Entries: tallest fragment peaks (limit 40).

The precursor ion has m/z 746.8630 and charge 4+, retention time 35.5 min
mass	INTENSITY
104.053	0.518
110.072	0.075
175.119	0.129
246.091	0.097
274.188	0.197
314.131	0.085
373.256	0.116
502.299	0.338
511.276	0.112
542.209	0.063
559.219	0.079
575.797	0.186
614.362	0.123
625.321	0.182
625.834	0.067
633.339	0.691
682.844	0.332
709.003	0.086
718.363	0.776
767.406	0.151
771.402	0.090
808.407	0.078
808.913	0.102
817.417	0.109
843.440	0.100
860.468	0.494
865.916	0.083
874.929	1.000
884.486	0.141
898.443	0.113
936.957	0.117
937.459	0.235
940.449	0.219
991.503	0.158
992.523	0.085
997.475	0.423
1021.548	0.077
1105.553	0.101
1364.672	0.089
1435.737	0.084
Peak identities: y(1) +R = 175.119, y(2) +V = 274.188, y(3) +V = 373.256, y(4) +E = 502.299, y(5) +M = 633.339, y(7) +NL = 860.468, y(8) +M = 991.503, y(9) +N = 1105.553, b(7) = 771.402, b(8) +L = 884.486, b(9) +H = 1021.548, b(9)^2 = 511.276, b(10)^2 +E = 575.797, b(12) +VD = 1364.672, b(12)^2 = 682.844, b(13)^2 +A = 718.363, b(15)^2 +PT = 817.417, b(16)^2 +D = 874.929, b(17)^2 +M = 940.449, b(18)^2 +N = 997.475, b(19)^3 +M = 709.003, y(7)-NH3 = 843.440, b(15)-H2O^2 = 808.407, b(16)-H2O^2 = 865.916, int(MN) = 246.091, int(PTDMN) = 559.219, imm(M) = 104.053, imm(H) = 110.072, b(15)-H2O^2 iso1 = 808.913
Top hit: ITDREGVLHEVDAPTDMNMNLMEVVR
Confidence in the match: 99%
Modifications: none | Elemental formula: C124H206N36O43S3 | Precursor mass error: +0.9 ppm | Matched intensity: 84% | Cleavages seen: 16 of 25 | Protein match: Ferredoxin (Celly_0878, F0RD23) | Species: Cellulophaga lytica | Stretches of unproven order: I1-V7, V11-D12, P14-T15, N20-L21

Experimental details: The study covers Cellulophaga lytica and Pseudosulfitobacter pseudonitzschiae. Recorded for this sample: material: cells from agar colonies; medium: RMAR agar (1.2% agar). Protein cleavage by trypsin. How were the spectra acquired? On Orbitrap Exploris 480, using HCD.